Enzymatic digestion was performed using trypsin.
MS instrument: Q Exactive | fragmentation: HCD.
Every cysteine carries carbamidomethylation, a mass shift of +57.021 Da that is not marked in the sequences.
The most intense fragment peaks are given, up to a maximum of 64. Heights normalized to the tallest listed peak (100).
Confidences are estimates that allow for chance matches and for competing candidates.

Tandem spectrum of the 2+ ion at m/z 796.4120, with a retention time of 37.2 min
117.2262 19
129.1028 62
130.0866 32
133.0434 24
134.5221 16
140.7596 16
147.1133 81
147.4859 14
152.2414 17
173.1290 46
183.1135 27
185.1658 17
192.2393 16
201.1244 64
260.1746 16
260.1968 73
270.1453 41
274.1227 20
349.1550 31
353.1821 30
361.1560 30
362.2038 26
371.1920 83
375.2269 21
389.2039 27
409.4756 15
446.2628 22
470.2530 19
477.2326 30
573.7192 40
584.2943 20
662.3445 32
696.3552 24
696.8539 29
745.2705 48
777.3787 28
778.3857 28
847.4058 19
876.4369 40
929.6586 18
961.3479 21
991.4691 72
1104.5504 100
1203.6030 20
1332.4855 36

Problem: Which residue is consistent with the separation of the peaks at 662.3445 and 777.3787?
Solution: The separation is 115.0342, consistent with aspartate (D) at residue mass 115.0269.

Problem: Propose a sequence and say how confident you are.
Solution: VTSTVLDVDGKDQSK
ID confidence: near certain, 99%

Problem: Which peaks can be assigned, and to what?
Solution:
y1-H2O: 129.1028
y1-NH3: 130.0866
y1: 147.1133
a2: 173.1290
b2-H2O: 183.1135
b2: 201.1244
b3-H2O: 270.1453
y3: 362.2038
b4-H2O: 371.1920
b4: 389.2039
b5-H2O: 470.2530
y4: 477.2326
y6: 662.3445
y13 2+: 696.3552
y13 2+ isotope: 696.8539
y7: 777.3787
y7 isotope: 778.3857
y8: 876.4369
y9: 991.4691
y10: 1104.5504
y11: 1203.6030

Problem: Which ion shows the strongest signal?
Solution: The ion y10 gives the peak at m/z 1104.5504; it corresponds to the last 10 residues (LDVDGKDQSK), charge 1+.

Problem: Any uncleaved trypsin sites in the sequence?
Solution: 1, on the C-terminal side of K11.

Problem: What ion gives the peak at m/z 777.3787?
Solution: m/z 777.3787 is identified as y7, representing the last 7 residues (DGKDQSK), charge 1+.